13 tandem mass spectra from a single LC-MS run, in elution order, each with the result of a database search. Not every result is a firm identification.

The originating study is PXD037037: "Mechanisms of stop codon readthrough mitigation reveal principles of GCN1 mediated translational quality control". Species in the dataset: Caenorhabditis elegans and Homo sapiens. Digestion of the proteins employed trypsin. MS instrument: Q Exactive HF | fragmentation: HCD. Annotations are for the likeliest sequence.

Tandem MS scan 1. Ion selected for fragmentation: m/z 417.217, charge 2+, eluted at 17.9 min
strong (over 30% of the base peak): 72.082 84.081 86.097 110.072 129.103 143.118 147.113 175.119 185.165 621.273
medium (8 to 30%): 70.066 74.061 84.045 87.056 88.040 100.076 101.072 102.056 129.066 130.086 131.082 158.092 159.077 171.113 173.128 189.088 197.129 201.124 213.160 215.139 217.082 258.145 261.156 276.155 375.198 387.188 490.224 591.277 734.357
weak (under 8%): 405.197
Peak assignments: 72.08 [imm V]; 86.10 [imm L/I]; 185.17 [a2]; 129.10 [y1-18]; 147.11 [y1]; 84.08 [imm K-17]; 621.27 [y5]; 84.05 [imm E-18]; 130.09 [y1-17]; 215.14 [int(LT)]; 258.15 [y2-18]; 74.06 [imm T]; 102.06 [imm E]; 276.16 [y2]; 217.08 [int(TD)]; 387.19 [y3-18]; 213.16 [b2]; 197.13 [int(LT-18)]; 734.36 [y6]; 88.04 [imm D]; 189.09 [int(TD-28)]; 405.20 [y3]
Peptide call: VLTDEEK
Assignment confidence: very strong
Theoretical neutral mass: 832.4178 Da
Observed mass: 832.419 Da

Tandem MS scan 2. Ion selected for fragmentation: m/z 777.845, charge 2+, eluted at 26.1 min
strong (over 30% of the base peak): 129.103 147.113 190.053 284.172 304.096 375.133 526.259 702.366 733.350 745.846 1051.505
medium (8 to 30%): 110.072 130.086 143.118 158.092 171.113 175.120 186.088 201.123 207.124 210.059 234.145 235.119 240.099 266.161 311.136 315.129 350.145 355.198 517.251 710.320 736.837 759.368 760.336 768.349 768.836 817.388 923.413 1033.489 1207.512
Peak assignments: 1051.51 [y8]; 304.10 [b2]; 190.05 [b1]; 526.26 [y8(2+)]; 745.85 [p-64(2+)]; 375.13 [b3]; 702.37 [y5]; 129.10 [y1-18]; 147.11 [y1]; 284.17 [y2]; 240.10 [b2-64]; 110.07 [imm H]; 311.14 [b3-64]; 315.13 [int(NAE)]; 130.09 [y1-17]; 186.09 [int(NA)]; 266.16 [y2-18]; 768.84 [p-18(2+)]; 517.25 [y8-18(2+)]; 1207.51 [b10-64]; 207.12 [int(PH-28)]; 235.12 [int(PH)]; 817.39 [y6]; 350.15 [int(PHD)]; 158.09 [int(NA-28)]; 1033.49 [y8-18]
Peptide call: (ac)-M(ox)NAEPHDFRDHK
Assignment confidence: very strong
Theoretical neutral mass: 1553.6681 Da
Source protein: HIG1 domain-containing protein (CELE_T20D3.6, O01257)
Organism: Caenorhabditis elegans
Observed mass: 1553.675 Da

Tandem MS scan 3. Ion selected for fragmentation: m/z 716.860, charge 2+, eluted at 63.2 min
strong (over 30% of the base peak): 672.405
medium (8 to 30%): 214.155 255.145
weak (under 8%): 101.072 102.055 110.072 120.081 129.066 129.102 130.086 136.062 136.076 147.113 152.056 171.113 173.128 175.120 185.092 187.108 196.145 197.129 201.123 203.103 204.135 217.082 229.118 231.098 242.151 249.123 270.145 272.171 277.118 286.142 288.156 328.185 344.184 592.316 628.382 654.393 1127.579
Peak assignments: 214.16 [a2]; 147.11 [y1]; 129.10 [y1-18]; 130.09 [y1-17]; 242.15 [b2]; 101.07 [a1]; 592.32 [y5]; 102.06 [imm E]
Peptide call: QIADNAEVNAM(ox)IK
Assignment confidence: strong
Theoretical neutral mass: 1431.7028 Da
Source protein: DNA topoisomerase 2 top-2 (top-2, Q23670)
Organism: Caenorhabditis elegans
Observed mass: 1431.705 Da

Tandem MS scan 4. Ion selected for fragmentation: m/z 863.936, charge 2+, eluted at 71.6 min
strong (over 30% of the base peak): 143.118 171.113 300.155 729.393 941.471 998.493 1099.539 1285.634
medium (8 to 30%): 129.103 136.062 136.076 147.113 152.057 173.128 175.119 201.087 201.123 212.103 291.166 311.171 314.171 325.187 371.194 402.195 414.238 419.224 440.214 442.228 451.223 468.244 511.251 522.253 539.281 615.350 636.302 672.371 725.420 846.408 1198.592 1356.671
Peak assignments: 1099.54 [y12]; 998.49 [b11]; 171.11 [b2]; 729.39 [y8]; 941.47 [y10]; 143.12 [a2]; 1285.63 [y14]; 300.16 [b3]; 615.35 [y6]; 291.17 [y3]; 147.11 [y1]; 129.10 [y1-18]; 371.19 [b4]; 419.22 [y4]; 1198.59 [y13]; 511.25 [b6-18]; 442.23 [b5]; 402.20 [y4-17]; 414.24 [a5]; 173.13 [int(VT-28)]; 212.10 [int(GGP)]; 201.09 [int(EA)]; 201.12 [int(VT)]; 672.37 [y7]; 1356.67 [y15]; 314.17 [int(LEA)]; 311.17 [int(GGPV)]; 325.19 [int(PVQ)]
Peptide call: GLEAASVTGPDGGPVQGSK
Assignment confidence: very strong
Theoretical neutral mass: 1725.8533 Da
Source protein: CSD domain-containing protein (cey-1, O62213)
Organism: Caenorhabditis elegans
Observed mass: 1725.857 Da

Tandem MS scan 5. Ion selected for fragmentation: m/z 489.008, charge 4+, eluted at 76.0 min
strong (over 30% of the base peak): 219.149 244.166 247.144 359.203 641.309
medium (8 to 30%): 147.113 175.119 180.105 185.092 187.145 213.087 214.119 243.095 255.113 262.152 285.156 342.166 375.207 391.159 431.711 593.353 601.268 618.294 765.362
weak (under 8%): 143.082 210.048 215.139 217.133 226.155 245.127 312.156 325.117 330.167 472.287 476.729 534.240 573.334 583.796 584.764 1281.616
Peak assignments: 359.20 [y3]; 641.31 [b11(2+)]; 175.12 [y1]; 187.15 [a2]; 262.15 [y2]; 180.11 [y3(2+)]; 472.29 [y4]; 573.33 [y5]; 245.13 [y2-17]; 215.14 [b2]; 583.80 [b10(2+)]; 1281.62 [b11]; 312.16 [b3-18]; 330.17 [b3]
Peptide call: ITDLHRESVDDVTIPSR
Assignment confidence: very strong
Theoretical neutral mass: 1951.9963 Da
Source protein: Isoleucine--tRNA ligase, cytoplasmic (iars-1, Q21926)
Organism: Caenorhabditis elegans
Observed mass: 1952.003 Da

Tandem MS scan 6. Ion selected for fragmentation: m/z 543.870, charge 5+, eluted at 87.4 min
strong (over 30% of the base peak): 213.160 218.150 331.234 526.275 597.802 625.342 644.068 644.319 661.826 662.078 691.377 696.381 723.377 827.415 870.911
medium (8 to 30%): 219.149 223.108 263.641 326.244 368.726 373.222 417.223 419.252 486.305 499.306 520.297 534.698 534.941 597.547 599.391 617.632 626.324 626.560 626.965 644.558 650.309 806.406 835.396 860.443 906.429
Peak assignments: 526.28 [y4]; 625.34 [y5]; 696.38 [y6]; 534.94 [y13(3+)]; 263.64 [y4(2+)]; 417.22 [y7(2+)]
Peptide call: AAADADRLAEEVRQEQEHAVHVDR
Assignment confidence: weak
Observed mass: 2714.314 Da

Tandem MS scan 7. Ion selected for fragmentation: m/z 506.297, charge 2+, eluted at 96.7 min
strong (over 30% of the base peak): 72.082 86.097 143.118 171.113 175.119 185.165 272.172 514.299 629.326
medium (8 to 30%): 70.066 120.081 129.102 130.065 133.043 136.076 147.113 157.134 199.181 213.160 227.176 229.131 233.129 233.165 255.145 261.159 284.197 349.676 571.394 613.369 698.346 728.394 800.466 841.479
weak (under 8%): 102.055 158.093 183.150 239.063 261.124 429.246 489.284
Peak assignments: 86.10 [imm L/I]; 143.12 [a2]; 171.11 [b2]; 272.17 [y2]; 175.12 [y1]; 185.17 [int(VL-28)]; 72.08 [imm V]; 629.33 [y5]; 514.30 [y4]; 70.07 [imm P]; 728.39 [y6]; 841.48 [y7]; 255.15 [y2-17]; 284.20 [b3]; 213.16 [int(VL)]; 102.06 [imm E]; 158.09 [y1-17]
Peptide call: AVLVDLEPR
Assignment confidence: very strong
Theoretical neutral mass: 1010.5760 Da
Source protein: Tubulin gamma chain (tbg-1, P34475)
Organism: Caenorhabditis elegans
Observed mass: 1010.579 Da

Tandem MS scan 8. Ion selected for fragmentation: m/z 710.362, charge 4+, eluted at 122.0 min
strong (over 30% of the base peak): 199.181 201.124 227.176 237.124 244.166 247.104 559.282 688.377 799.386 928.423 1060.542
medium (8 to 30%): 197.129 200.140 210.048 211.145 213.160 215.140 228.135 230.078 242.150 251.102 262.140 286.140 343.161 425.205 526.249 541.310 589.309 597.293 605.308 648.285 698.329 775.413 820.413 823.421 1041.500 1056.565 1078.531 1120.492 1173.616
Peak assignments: 199.18 [a2]; 928.42 [y8]; 799.39 [y7]; 227.18 [b2]; 242.15 [int(LGA)]; 526.25 [y4]; 698.33 [y6]; 597.29 [y5]; 425.21 [y3]; 262.14 [y2]; 1041.50 [y9]
Peptide call: IIGTYAQTELGHGTNLGAIETTATYDK
Assignment confidence: strong
Theoretical neutral mass: 2837.4083 Da
Source protein: Probable acyl-coenzyme A oxidase acox-1.5 (acox-1.5, P34355)
Organism: Caenorhabditis elegans
Observed mass: 2837.419 Da

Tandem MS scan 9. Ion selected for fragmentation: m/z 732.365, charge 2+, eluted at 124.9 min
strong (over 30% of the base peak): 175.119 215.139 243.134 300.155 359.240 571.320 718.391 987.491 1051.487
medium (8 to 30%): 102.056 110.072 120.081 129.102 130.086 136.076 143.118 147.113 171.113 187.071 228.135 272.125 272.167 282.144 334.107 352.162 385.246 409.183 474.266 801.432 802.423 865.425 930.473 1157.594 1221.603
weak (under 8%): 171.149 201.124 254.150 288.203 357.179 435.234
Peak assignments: 300.16 [b3]; 571.32 [y5]; 215.14 [a2]; 243.13 [b2]; 987.49 [y9-64]; 359.24 [y3]; 1051.49 [y9]; 175.12 [y1]; 718.39 [y6]; 1157.59 [y11-64]; 187.07 [int(EG)]; 120.08 [imm F]; 143.12 [int(GL-28)]; 801.43 [y7-64]; 865.43 [y7]; 334.11 [int(GEM(ox))]; 1221.60 [y11]; 171.11 [int(GL)]; 930.47 [y8-64]; 228.14 [int(GLG)]; 102.06 [imm E]; 474.27 [y4]; 282.14 [b3-18]; 288.20 [y2]; 357.18 [int(EGLG)]
Peptide call: IEGLGEM(ox)FPDALR
Assignment confidence: very strong
Theoretical neutral mass: 1462.7126 Da
Source protein: Mitochondrial import receptor subunit TOM22 homolog (tomm-22, O17287)
Organism: Caenorhabditis elegans
Observed mass: 1462.715 Da

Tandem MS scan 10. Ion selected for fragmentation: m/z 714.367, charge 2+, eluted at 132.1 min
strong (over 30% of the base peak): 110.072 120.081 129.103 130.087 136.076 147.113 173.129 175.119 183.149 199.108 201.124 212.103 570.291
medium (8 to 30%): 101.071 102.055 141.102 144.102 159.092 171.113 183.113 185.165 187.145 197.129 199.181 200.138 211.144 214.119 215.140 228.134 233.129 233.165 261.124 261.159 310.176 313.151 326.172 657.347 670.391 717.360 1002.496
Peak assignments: 120.08 [imm F]; 136.08 [imm Y]; 129.10 [y1-18]; 147.11 [y1]; 570.29 [y4]; 130.09 [y1-17]; 199.11 [b2]; 171.11 [a2]; 310.18 [y2]; 1002.50 [y8]; 313.15 [b3]; 717.36 [y5]
Peptide call: TPNIDAVFPYYK
Assignment confidence: very strong
Theoretical neutral mass: 1426.7133 Da
Source protein: Putative aminopeptidase-2 (T16G12.1, Q22531)
Organism: Caenorhabditis elegans
Observed mass: 1426.719 Da

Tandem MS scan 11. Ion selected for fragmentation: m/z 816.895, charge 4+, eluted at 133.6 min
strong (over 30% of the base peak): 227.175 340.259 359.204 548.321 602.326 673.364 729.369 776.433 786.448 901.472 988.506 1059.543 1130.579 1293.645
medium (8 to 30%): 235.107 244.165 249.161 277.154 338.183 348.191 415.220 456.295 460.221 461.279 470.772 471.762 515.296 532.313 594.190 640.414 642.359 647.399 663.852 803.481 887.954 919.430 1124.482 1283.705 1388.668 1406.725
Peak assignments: 548.32 [y4]; 776.43 [y6]; 1388.67 [y12]; 1283.71 [b12]; 415.22 [b8(2+)]; 642.36 [b12(2+)]; 338.18 [b3]; 471.76 [b9(2+)]
Peptide call: SLHPSVHALVLEPM(ox)M(ox)SDPDGEDVEVPYIR
Assignment confidence: strong
Theoretical neutral mass: 3263.5479 Da
Source protein: E1 ubiquitin-activating enzyme (uba-1, Q27481)
Organism: Caenorhabditis elegans
Observed mass: 3263.551 Da
Looks chimeric with: LLIYAASDLASGVPSR, charge 2, m/z 816.95; its peaks: 227.18 [b2]; 340.26 [b3]; 359.20 [y3]; 515.30 [y5]; 602.33 [y6]; 673.36 [y7]; 786.45 [y8]; 901.47 [y9]; 988.51 [y10]; 1059.54 [y11]; 1130.58 [y12]; 1293.65 [y13]; 1406.73 [y14]

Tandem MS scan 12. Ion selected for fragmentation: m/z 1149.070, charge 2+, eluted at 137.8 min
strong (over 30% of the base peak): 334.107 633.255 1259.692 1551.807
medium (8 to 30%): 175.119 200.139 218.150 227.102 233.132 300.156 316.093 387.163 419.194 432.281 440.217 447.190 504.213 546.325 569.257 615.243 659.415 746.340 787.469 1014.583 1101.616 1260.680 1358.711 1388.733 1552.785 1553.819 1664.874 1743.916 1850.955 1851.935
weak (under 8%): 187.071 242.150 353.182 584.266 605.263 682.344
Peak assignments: 334.11 [b3]; 633.26 [b6]; 1551.81 [y14]; 1259.69 [y12]; 546.33 [y5]; 1388.73 [y13]; 447.19 [b4]; 569.26 [b6-64]; 659.42 [y6]; 787.47 [y7]; 504.21 [b5]; 218.15 [y2]; 1664.87 [y15]; 432.28 [y4]; 1850.96 [y17]; 1101.62 [y10]; 615.24 [b6-18]; 746.34 [b7]; 300.16 [int(IGE)]; 1014.58 [y9]; 440.22 [b5-64]; 200.14 [y2-18]; 316.09 [b3-18]; 419.19 [a4]; 605.26 [a6]; 242.15 [int(IQ)]; 187.07 [b2]; 682.34 [b7-64]
Peptide call: DAM(ox)IGEIYEGTSNIQLNTIAK
Assignment confidence: very strong
Theoretical neutral mass: 2296.1257 Da
Source protein: Short/branched chain specific acyl-CoA dehydrogenase, mitochondrial (acdh-1, H2KZG6)
Organism: Caenorhabditis elegans
Observed mass: 2296.125 Da

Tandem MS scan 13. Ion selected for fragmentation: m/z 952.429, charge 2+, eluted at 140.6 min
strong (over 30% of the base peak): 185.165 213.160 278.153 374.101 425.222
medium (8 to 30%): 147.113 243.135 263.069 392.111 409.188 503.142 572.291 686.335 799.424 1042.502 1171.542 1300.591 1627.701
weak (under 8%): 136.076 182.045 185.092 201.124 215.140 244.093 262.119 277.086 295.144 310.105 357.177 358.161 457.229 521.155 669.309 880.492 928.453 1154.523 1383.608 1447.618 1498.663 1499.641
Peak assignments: 185.17 [a2]; 213.16 [b2]; 278.15 [y2]; 425.22 [y3]; 374.10 [int(EDM(ox)-18)]; 147.11 [y1]; 686.34 [y5]; 572.29 [y4]; 1042.50 [y8]; 799.42 [y6]; 392.11 [int(EDM(ox))]; 1171.54 [y9]; 1300.59 [y10]; 409.19 [int(NFF)]; 263.07 [int(DM(ox))]; 1627.70 [y13-64]; 243.14 [int(IE)]; 244.09 [int(EN)]; 277.09 [int(M(ox)E)]; 358.16 [int(IED)]; 215.14 [int(IE-28)]; 928.45 [y7]; 521.16 [int(EDM(ox)E)]; 295.14 [int(FF)]; 669.31 [y5-17]; 262.12 [int(NF)]; 457.23 [b4]; 357.18 [int(NEL)]; 1154.52 [y9-17]; 1447.62 [y11]
Peptide call: VIEDM(ox)EENELNFFMK
Assignment confidence: very strong
Theoretical neutral mass: 1902.8380 Da
Source protein: NADH dehydrogenase [ubiquinone] 1 beta subcomplex subunit 10 (ndub-10, Q93831)
Organism: Caenorhabditis elegans
Observed mass: 1902.843 Da